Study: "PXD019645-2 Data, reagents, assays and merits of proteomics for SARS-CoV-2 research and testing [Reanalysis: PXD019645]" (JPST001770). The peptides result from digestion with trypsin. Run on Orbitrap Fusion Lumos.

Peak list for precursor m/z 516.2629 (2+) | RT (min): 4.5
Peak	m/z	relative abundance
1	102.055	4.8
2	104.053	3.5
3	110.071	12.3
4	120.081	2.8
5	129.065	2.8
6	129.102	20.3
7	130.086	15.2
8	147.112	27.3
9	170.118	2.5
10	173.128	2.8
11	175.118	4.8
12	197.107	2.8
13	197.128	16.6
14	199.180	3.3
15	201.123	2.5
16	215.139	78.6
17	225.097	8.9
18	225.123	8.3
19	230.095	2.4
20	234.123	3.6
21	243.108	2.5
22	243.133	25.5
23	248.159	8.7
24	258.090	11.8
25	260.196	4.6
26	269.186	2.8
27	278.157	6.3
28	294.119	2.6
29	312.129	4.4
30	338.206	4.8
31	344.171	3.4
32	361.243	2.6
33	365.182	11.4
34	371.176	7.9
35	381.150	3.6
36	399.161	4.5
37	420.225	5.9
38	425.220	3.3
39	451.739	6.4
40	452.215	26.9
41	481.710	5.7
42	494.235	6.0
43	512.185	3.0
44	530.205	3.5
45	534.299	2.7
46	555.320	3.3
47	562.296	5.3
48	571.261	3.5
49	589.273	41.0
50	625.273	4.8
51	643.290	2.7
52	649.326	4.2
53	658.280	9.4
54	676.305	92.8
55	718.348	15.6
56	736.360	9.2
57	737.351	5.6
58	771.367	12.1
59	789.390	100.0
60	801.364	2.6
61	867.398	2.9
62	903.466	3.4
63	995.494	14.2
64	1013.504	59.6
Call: ELLSHSSMK - 0.99
Mods: none; Formula: C43H74N12O15S; Calculated monoisotopic mass: 1030.5117 Da; Error: -0.5 ppm; Explained intensity: 67%; Bonds covered: 7 of 8; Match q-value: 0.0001
Peak identities:
  789.390 y7
  676.305 y6
  215.139 a2
  589.273 y5
  147.112 y1
  452.215 y4
  243.133 b2
  129.102 y1-H2O
  130.086 y1-NH3
  110.071 imm(H)
  365.182 y3
  736.360 b7-H2O
  225.097 int SH
  225.123 b2-H2O
  451.739 y8^2
  562.296 b5-H2O
  338.206 b3-H2O
  102.055 a1
  399.161 int SHSS
  312.129 int SHS
  649.326 b6-H2O
  104.053 imm(M)
  571.261 y5-H2O
  867.398 b8-H2O
  173.128 int LS-CO
  294.119 int SHS-H2O
  201.123 int LS